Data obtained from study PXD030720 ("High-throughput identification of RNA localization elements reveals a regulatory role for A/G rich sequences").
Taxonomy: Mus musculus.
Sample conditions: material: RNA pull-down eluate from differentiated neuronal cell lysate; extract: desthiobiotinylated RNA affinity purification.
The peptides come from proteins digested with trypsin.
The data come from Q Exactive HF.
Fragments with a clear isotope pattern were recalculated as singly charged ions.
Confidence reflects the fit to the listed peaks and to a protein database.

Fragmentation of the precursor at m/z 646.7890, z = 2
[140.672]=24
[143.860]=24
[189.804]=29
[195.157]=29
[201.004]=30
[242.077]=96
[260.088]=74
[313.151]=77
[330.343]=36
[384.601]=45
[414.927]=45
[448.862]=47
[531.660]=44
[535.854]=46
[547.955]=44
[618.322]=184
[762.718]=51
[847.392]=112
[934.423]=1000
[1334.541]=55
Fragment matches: y6 = 618.322, y8 = 847.392, y9 = 934.423, b3 = 260.088, b3-H2O = 242.077
Suggested sequence: GDSVSDNGSEAVR - probable, 90%
Chemical formula: C49H81N17O24 | Matched intensity: 70% | Precursor neutral mass: 1291.563 Da